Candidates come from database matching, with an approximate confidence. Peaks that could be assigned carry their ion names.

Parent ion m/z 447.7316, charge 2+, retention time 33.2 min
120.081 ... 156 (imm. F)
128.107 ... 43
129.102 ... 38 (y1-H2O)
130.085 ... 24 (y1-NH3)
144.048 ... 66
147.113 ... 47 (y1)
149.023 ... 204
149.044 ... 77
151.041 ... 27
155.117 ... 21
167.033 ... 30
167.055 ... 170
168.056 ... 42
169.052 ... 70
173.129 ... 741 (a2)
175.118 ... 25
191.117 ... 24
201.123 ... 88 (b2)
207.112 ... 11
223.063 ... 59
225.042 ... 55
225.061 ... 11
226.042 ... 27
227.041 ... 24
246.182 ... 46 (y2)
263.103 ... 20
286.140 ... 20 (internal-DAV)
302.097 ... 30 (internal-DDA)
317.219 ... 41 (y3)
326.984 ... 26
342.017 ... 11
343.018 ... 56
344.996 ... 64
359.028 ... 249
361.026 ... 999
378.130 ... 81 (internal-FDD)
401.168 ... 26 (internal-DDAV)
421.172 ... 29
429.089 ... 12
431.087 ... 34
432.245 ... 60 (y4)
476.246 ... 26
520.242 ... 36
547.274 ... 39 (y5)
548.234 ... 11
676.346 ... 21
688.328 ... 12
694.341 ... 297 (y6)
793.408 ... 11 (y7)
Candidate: TVFDDAVK
How sure: 0.99
Modifications: none
Mass error: -0.9 ppm
Cleavages seen: 7 of 7
Residues whose order the peaks leave open: none

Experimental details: Recorded for this sample: organism: Medusavirus; material: purified virus particles; extract: whole virion proteins, tryptic digest; genome: AP018495. The protease used was trypsin. The measurements were made on Q Exactive Plus.